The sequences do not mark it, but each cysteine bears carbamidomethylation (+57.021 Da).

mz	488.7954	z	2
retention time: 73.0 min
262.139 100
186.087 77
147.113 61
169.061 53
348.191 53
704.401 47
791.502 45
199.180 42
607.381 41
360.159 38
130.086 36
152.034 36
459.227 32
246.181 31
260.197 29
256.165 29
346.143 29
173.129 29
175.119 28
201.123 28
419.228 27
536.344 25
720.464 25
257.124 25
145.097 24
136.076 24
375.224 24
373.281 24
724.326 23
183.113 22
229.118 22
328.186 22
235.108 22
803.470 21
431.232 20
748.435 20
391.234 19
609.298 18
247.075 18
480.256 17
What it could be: {"GQALAYLLK": "high"}
PTMs: none
Elemental formula: C46H77N11O12
Matched intensity: 44%
Bond coverage: 7 of 8
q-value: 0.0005
Neutral mass: 975.576 Da
Residues whose order the peaks leave open: G1-Q2
Assignments:
262.139 100 ?
186.087 77 b2
147.113 61 y1
169.061 53 b2-NH3
348.191 53 LAY internal
704.401 47 ?
791.502 45 y7
199.180 42 ?
607.381 41 y5
360.159 38 ?
130.086 36 y1-NH3
152.034 36 ?
459.227 32 ?
246.181 31 ?
260.197 29 y2
256.165 29 ALA internal
346.143 29 ?
173.129 29 ?
175.119 28 ?
201.123 28 ?
419.228 27 ALAY internal
536.344 25 y4
720.464 25 y6
257.124 25 b3
145.097 24 ?
136.076 24 imm. Y
375.224 24 ?
373.281 24 y3
724.326 23 ?
183.113 22 ?
229.118 22 ?
328.186 22 ?
235.108 22 ?
803.470 21 ?
431.232 20 ?
748.435 20 ?
391.234 19 ?
609.298 18 ?
247.075 18 ?
480.256 17 ?

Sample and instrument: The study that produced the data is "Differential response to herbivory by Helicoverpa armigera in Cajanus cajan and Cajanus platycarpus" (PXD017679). Sample source (organism): Cajanus cajan. Sample conditions: material: leaf. The peptides result from digestion with trypsin. Instrument of acquisition: Q Exactive HF.